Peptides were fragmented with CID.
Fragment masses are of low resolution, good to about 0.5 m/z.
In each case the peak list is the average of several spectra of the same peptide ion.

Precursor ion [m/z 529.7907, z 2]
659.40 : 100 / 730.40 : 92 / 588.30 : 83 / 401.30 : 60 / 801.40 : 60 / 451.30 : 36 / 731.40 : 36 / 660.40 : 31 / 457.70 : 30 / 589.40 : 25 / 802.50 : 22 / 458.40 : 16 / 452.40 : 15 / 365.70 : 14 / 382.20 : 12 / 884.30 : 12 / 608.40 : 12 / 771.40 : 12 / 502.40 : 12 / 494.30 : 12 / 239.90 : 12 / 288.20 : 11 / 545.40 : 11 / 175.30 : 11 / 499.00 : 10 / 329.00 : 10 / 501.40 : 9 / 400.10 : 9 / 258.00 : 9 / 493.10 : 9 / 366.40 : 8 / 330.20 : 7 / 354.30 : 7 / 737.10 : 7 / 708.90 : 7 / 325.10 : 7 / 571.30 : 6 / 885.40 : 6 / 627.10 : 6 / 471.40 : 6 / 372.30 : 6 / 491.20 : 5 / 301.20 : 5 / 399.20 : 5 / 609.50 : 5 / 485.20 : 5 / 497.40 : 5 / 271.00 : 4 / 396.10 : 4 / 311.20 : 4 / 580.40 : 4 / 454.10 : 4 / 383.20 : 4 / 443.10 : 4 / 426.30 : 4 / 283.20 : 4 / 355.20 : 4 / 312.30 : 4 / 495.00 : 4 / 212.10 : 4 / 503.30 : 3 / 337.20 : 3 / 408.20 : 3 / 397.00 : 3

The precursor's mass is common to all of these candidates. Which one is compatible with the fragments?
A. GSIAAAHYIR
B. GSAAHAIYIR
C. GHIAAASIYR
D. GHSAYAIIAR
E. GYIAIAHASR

The answer is A, GSIAAAHYIR. b and y ions that find a matching peak: 20 for A, 10 for B, 7 for C, 4 for D and 7 for E.

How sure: high
Fragment annotation:
y1 +R: 175.30
y2 +I: 288.20
y3 +Y: 451.30
y4 +H: 588.30
y5 +A: 659.40
y6 +A: 730.40
y6^2: 365.70
y7 +A: 801.40
y7^2: 401.30
y8^2 +I: 457.70
y9^2 +S: 501.40
b5: 400.10
b6 +A: 471.40
b7 +H: 608.40
b8 +Y: 771.40
y4-NH3: 571.30
b4-H2O: 311.20
b5-H2O: 382.20
a4: 301.20
b5-H2O isotope: 383.20
y3 isotope: 452.40
y4 isotope: 589.40
b7 isotope: 609.50
y5 isotope: 660.40
y6 isotope: 731.40
y7 isotope: 802.50